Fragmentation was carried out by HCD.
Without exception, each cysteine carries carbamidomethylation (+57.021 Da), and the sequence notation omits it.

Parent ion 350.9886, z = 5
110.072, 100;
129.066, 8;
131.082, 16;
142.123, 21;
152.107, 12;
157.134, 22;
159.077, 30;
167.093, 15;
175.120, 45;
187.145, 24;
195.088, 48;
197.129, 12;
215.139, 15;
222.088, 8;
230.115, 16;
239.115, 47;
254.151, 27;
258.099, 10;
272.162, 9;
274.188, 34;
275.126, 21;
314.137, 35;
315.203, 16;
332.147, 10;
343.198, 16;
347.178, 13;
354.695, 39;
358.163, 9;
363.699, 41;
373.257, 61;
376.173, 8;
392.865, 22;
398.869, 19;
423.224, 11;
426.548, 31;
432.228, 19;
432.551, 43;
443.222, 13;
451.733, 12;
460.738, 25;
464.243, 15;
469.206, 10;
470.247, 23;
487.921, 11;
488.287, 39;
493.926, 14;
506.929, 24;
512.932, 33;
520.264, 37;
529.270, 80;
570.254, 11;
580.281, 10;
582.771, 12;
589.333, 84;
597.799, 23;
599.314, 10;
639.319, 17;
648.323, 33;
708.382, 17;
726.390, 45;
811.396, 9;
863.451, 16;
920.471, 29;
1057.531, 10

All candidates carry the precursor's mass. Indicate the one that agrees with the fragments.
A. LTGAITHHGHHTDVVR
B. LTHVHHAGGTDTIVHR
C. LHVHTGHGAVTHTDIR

Choose A, LTGAITHHGHHTDVVR. Count of matched b and y ions: 23 for A, 3 for B and 1 for C.

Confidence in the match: very high
Fragment ions:
  110.072 H immonium
  589.333 y5
  529.270 y9(2+)
  373.257 y3
  195.088 HG internal
  239.115 TH internal
  726.390 y6
  175.120 y1
  432.551 y11(3+)
  363.699 y6(2+)
  488.287 y4
  354.695 y6-H2O(2+)
  520.264 y9-H2O(2+)
  274.188 y2
  648.323 y11(2+)
  512.932 y14(3+)
  159.077 TG internal
  920.471 y8
  254.151 b3-H2O
  460.738 y8(2+)
  187.145 a2
  597.799 y10(2+)
  470.247 y12(3+)
  275.126 HH internal
  432.228 y7(2+)
  398.869 y10(3+)
  708.382 y6-H2O
  639.319 y11-H2O(2+)
  131.082 TG-CO internal
  315.203 a4
  863.451 y7
  230.115 TGA internal
  343.198 b4
  167.093 HG-CO internal
  215.139 b2
  493.926 y13(3+)
  197.129 b2-H2O
  451.733 y8-H2O(2+)
  423.224 y7-H2O(2+)
  332.147 HHG internal
  1057.531 y9
  469.206 HHGH internal
  358.163 THH-H2O internal
  272.162 b3
  376.173 THH internal
  129.066 GA internal